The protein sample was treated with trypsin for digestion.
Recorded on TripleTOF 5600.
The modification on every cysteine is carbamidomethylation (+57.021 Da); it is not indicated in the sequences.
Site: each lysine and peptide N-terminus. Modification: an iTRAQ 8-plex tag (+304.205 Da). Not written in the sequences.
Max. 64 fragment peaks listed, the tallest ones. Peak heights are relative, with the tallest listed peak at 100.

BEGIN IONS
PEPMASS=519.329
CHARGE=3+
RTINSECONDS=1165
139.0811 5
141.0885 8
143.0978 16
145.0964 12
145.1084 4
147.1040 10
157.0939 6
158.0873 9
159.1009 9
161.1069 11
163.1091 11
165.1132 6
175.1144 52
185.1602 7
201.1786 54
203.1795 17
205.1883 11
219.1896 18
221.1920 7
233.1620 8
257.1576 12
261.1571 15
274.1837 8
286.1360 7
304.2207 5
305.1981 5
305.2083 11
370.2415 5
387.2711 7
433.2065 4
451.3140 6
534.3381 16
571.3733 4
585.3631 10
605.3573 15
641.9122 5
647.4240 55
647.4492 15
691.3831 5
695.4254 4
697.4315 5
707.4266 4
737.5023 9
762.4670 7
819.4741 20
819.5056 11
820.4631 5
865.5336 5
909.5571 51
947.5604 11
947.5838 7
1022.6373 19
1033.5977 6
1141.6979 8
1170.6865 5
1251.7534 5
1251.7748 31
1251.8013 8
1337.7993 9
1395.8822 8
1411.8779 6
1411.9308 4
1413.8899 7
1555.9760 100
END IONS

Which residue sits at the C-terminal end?
Arginine, written R.

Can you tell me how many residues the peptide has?
8 amino acid residues.

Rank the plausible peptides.
KGDLFLVR (prob. 99%)

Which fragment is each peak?
precursor at 1555.98, y(5) at 647.42, b(3) at 909.56, y(7) at 819.47, b(4) at 1022.64, y(4) at 534.34, y(2)-17 at 257.16, b(5)^2+ at 585.36, b(1) at 737.50, y(2) at 274.18, y(3) at 387.27, b(6)^2+ at 641.91, y(3)-17 at 370.24, internal GDLF at 433.21

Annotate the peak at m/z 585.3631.
The m/z 585.3631 peak is b(5)^2+, meaning the first 5 residues (KGDLF), charge 2+.